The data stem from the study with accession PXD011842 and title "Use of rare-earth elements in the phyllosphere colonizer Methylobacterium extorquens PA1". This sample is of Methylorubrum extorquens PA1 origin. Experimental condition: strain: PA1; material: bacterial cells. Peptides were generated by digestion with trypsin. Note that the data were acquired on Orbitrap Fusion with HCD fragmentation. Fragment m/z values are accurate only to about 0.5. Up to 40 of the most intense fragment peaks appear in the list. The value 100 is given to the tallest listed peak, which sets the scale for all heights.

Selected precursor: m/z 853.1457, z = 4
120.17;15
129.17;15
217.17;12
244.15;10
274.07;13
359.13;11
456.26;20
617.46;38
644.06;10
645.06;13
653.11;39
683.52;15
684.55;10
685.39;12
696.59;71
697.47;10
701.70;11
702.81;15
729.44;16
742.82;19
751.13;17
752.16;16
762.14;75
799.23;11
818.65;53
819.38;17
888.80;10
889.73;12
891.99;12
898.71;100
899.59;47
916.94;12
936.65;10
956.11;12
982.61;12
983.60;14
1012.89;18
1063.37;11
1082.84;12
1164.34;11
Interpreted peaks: [(120.17, "immonium F"), (359.13, "y3+"), (617.46, "y11++"), (653.11, "y12++"), (696.59, "y13++"), (762.14, "y14++"), (818.65, "y15++"), (898.71, "y16++"), (936.65, "b8+"), (956.11, "b26+++"), (1012.89, "y18++"), (1063.37, "y19++"), (1164.34, "y21++")]
Shortlist: {"VKTLDTYDFSDTDIC[Carbamidomethyl]LMSAGGETSKEWSPR": "90%"}
Formula: C146H225N37O53S2
Calculated mass: 3408.5490 Da
Bond coverage: 12 of 29
Observed mass: 3408.554 Da
Residues the ladder does not order: V1-D8, S10-D11, D13-I14, G20-E26, S28-R30